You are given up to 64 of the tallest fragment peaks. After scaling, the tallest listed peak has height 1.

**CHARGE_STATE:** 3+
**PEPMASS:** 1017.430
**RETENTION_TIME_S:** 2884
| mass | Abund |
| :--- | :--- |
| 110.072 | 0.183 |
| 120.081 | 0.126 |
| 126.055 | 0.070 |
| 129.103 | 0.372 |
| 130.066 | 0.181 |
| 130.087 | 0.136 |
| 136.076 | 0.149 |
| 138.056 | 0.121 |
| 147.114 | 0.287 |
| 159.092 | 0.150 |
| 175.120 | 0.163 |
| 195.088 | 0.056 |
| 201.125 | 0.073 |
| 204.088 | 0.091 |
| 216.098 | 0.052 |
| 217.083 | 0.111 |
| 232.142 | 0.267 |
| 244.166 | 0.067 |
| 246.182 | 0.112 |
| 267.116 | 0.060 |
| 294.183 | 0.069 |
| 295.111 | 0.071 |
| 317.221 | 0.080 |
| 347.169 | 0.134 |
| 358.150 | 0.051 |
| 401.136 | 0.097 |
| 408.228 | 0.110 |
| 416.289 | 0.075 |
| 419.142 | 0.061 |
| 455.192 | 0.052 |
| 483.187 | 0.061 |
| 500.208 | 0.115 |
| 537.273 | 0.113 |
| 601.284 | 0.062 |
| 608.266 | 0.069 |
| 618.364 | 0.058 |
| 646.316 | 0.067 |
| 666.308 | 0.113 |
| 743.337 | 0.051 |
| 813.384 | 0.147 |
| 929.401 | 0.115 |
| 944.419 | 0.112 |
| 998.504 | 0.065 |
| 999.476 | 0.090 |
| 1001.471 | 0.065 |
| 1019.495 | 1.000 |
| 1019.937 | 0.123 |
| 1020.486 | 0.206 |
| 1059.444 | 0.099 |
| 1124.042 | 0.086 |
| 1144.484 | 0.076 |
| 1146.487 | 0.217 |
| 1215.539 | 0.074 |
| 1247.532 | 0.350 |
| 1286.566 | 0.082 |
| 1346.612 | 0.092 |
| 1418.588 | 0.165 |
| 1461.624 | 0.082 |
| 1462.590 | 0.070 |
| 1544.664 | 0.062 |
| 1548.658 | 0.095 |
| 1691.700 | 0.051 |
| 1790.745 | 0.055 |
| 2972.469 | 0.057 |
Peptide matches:
  GDNNVDKADSQAASESDVTSDMFEENFK 0.99
Matched intensity: 42%; Bonds covered: 20 of 27; Stretches of unproven order: G1-N4, D6-K7, A8-D9, S10-Q11, S14-E15
Peak assignments: y1 +K 147.11 | y2 +F 294.18 | y3 +N 408.23 | y4 +E 537.27 | y5 +E 666.31 | y6 +F 813.38 | y7 +M 944.42 | y8 +D 1059.44 | y9 +S 1146.49 | y10 +T 1247.53 | y11 +V 1346.61 | y12 +D 1461.62 | y13 +S 1548.66 | b4 401.14 | b5 +V 500.21 | b7 +DK 743.34 | b9 +AD 929.40 | b11 +SQ 1144.48 | b12 +A 1215.54 | b12²⁺ 608.27 | b13 +A 1286.57 | y1-H2O 129.10 | y1-NH3 130.09 | b5-NH3 483.19 | int. SESD 419.14 | imm. F 120.08

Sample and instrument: Digestion enzyme: trypsin. Fragmentation type: HCD.